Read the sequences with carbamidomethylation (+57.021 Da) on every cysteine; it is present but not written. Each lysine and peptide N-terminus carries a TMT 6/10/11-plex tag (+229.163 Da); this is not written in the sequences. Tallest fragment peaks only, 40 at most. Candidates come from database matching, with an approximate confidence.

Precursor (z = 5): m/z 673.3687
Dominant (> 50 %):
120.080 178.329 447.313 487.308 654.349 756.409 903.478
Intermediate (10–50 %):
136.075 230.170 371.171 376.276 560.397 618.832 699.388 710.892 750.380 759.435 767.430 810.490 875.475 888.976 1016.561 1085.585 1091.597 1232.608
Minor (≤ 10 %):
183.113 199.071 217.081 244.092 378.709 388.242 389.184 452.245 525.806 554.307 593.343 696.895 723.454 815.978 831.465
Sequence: QNIQSHLGEALIQDLINYCLSYIAK (prob. 99%)
Modifications: only the fixed ones
Molecular formula: C145[13C]8H246N36[15N]2O44S
Bond coverage: 13 of 24
Organism: Homo sapiens
Observed mass: 3361.807 Da
Residues the ladder does not order: Q1-L7, L15-L20
Annotation:
136.075 → imm Y
230.170 → whole tag
376.276 → y1
447.313 → y2
525.806 → b7++
554.307 → b8++
560.397 → y3
618.832 → b9++
654.349 → b10++
710.892 → b11++
723.454 → y4
767.430 → b12++
810.490 → y5
831.465 → b13++
888.976 → b14++

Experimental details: The sample derives from Homo sapiens. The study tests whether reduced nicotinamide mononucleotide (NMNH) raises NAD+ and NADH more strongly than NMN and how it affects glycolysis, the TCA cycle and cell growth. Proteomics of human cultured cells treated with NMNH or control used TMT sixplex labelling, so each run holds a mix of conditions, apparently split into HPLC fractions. Conditions of this sample: material: cultured cells. The digest was prepared with trypsin. Which instrument and fragmentation? Orbitrap Fusion Lumos and HCD.